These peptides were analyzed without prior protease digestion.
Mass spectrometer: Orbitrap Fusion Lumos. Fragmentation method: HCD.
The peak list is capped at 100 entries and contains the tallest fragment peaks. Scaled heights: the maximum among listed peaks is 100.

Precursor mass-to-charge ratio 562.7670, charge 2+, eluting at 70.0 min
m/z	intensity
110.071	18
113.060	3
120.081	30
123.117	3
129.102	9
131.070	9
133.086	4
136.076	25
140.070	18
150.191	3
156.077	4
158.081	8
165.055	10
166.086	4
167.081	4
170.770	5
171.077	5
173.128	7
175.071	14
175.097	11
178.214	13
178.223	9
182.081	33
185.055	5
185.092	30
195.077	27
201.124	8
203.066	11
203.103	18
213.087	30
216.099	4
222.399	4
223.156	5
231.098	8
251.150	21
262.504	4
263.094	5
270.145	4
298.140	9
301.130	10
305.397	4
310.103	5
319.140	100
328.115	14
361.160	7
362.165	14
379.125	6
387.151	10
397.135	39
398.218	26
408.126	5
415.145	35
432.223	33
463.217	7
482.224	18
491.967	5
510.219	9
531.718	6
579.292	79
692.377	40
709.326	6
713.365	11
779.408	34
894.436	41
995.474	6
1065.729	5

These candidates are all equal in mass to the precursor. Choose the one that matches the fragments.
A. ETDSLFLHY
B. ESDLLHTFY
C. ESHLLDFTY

Option A: ETDSLFLHY. b and y ions matched to peaks: 8 for A, 2 for B and 2 for C.

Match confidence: very high
Annotation:
m/z 319.140: y2
m/z 579.292: y4
m/z 894.436: y7
m/z 692.377: y5
m/z 415.145: b4-18
m/z 779.408: y6
m/z 432.223: y3
m/z 182.081: y1
m/z 213.087: b2-18
m/z 120.081: imm F
m/z 398.218: int(FLH)
m/z 136.076: imm Y
m/z 251.150: int(LH)
m/z 203.103: a2
m/z 110.071: imm H
m/z 175.071: int(DS-28)
m/z 328.115: b3-18
m/z 203.066: int(DS)
m/z 301.130: y2-18
m/z 231.098: b2
m/z 201.124: int(SL)
m/z 173.128: int(SL-28)
m/z 463.217: int(DSLF)
m/z 185.055: int(DS-18)
m/z 223.156: int(LH-28)